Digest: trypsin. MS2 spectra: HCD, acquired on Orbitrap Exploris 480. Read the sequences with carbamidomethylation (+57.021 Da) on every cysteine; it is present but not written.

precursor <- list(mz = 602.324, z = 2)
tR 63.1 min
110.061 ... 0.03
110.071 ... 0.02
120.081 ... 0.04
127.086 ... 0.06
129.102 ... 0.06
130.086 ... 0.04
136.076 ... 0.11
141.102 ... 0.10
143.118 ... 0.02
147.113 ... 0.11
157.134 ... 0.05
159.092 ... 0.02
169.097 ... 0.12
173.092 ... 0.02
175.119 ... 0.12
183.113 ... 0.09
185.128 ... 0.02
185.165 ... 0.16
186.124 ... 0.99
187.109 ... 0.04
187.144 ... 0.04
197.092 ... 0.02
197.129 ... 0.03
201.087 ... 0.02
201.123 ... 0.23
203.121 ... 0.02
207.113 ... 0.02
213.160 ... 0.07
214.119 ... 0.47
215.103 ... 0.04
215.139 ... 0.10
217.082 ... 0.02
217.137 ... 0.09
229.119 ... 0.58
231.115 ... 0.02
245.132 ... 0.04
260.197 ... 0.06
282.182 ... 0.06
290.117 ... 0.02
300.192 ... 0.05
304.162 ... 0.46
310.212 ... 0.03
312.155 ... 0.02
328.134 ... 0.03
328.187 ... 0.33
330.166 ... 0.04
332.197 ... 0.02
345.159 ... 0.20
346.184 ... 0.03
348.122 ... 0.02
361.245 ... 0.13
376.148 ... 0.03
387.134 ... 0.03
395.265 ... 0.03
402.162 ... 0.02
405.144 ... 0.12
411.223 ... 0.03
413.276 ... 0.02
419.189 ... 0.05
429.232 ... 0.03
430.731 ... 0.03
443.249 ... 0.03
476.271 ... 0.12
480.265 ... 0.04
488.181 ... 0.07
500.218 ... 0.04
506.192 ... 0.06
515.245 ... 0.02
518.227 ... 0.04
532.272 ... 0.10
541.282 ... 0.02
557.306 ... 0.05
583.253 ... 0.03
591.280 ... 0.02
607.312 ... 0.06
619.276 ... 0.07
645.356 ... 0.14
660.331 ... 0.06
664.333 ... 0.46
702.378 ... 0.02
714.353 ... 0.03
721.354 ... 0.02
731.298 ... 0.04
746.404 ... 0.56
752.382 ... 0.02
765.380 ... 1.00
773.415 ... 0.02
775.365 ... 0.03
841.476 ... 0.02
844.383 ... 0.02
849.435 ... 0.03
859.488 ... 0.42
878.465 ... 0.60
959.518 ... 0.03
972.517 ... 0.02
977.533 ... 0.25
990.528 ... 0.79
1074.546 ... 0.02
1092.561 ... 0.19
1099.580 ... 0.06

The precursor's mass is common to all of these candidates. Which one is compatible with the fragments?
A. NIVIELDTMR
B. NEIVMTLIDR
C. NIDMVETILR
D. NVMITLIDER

Answer: D
Matching the b and y ions to the spectrum gives 1 for A, 1 for B, 1 for C and 10 for D.

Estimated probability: 99%
What each peak is: 186.124 a2+, 990.528 y8+, 746.404 y6+, 214.119 b2+, 304.162 y2+, 859.488 y7+, 345.159 b3+, 645.356 y5+, 175.119 y1+, 532.272 y4+, 419.189 y3+, 443.249 internal-TLID, 328.134 b3-NH3+, 402.162 y3-NH3+, 515.245 y4-NH3+, 841.476 y7-H2O+, 541.282 b5-H2O+, 972.517 y8-H2O+, 197.092 b2-NH3+